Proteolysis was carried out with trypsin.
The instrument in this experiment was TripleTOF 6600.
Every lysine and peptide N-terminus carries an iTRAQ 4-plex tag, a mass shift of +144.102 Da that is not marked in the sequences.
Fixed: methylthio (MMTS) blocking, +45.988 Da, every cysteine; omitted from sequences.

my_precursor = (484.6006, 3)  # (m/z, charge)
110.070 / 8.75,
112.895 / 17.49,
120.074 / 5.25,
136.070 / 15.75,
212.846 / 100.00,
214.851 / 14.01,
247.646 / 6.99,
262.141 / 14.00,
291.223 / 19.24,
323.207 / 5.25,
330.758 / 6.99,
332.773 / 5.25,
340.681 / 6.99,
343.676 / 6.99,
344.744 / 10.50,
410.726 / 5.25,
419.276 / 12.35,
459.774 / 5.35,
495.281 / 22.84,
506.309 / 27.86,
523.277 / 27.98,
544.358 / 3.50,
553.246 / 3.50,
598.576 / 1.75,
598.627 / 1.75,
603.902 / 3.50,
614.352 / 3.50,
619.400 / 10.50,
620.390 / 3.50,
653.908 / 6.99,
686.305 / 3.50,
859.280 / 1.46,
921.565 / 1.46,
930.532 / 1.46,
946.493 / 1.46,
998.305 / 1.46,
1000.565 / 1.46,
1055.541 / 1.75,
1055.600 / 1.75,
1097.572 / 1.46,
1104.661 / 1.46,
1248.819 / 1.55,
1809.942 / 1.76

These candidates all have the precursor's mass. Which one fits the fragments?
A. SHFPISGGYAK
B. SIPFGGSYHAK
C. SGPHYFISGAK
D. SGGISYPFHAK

The peptide is SGPHYFISGAK (C). Number of matched b and y ions: 0 for A, 0 for B, 7 for C and 0 for D.

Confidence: 99%
Peak identities: 110.070 H immonium, 262.141 b4²⁺, 343.676 b5²⁺, 419.276 y3, 495.281 a4, 506.309 y4, 523.277 b4, 619.400 y5, 946.493 b7